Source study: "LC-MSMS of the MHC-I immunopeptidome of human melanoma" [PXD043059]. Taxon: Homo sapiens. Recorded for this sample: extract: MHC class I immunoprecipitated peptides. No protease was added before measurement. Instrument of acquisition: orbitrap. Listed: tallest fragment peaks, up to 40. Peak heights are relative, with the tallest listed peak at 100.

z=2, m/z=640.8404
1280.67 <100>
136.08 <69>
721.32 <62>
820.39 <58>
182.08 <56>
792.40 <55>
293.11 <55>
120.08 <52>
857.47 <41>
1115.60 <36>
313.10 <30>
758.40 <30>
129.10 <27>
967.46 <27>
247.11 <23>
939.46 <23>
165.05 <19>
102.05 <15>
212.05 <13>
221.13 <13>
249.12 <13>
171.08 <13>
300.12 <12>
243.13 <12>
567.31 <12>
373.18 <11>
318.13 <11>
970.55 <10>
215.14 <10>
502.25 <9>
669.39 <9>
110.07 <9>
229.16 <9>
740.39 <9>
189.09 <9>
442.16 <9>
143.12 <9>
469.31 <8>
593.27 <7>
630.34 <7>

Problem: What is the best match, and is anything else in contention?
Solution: STELAKQVIEY
Estimated confidence: confident, 99%

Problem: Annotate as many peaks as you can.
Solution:
y_1: 182.08
b_2: 189.09
b_3: 318.13
b_5: 502.25
b_6: 630.34
b_7: 758.40
b_8: 857.47
b_9: 970.55
y_2-H2O: 293.11
b_2-H2O: 171.08
b_3-H2O: 300.12
b_7-H2O: 740.39
precursor: 1280.67
int. KQVI: 469.31
immonium E: 102.05
immonium Y: 136.08

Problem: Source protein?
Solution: 26S proteasome non-ATPase regulatory subunit 8 (PSMD8, P48556), residues 332 to 342.

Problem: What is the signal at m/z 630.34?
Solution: m/z 630.34 corresponds to b_6, i.e. the first 6 residues (STELAK), charge 1+.

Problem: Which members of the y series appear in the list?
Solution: y1.